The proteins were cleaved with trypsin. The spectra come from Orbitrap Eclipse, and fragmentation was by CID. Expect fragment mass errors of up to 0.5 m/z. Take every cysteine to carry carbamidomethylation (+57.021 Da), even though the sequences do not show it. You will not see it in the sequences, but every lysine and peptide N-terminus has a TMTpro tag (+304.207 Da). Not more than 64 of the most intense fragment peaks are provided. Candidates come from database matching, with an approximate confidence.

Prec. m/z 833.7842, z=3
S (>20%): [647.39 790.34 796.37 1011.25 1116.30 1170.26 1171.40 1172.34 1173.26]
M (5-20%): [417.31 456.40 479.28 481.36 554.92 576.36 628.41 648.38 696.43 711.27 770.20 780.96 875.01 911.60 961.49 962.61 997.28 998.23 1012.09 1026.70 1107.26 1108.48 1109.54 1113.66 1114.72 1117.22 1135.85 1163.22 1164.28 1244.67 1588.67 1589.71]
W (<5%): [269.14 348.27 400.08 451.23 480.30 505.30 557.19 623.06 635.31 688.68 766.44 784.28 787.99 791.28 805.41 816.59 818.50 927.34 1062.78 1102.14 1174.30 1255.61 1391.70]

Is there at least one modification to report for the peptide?
The answer is no.

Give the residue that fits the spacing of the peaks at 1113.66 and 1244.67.
The separation is 131.01, consistent with methionine (M) at residue mass 131.04.

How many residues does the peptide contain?
16 residues in total.

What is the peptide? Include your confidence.
AEAAWQFFMSDKPLHL (secure)

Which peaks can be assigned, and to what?
269.14 y2
348.27 a1
456.40 y5^2
479.28 y4
480.30 y4 M+1
505.30 b2
554.92 b7^2
576.36 b3
623.06 y8^2
628.41 b8^2
647.39 b4
648.38 b4 M+1
696.43 y9^2
770.20 y10^2
790.34 b15^3
805.41 a5
911.60 y5
961.49 b6
1011.25 b12^2
1026.70 y6
1062.78 y15^2
1107.26 b14-18^2
1108.48 b7
1109.54 b7 M+1
1113.66 y7
1114.72 y7 M+1
1116.30 b14^2
1244.67 y8
1255.61 b8
1391.70 y9
1588.67 b11
1589.71 b11 M+1

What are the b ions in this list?
b2, b3, b4, b6, b7, b8, b11, b12, b14 and b15.

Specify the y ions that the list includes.
y2, y4, y5, y6, y7, y8, y9, y10 and y15.

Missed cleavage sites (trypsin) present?
Count: 0.

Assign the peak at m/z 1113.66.
At m/z 1113.66 the ion is y7, which denotes the last 7 residues (SDKPLHL), charge 1+.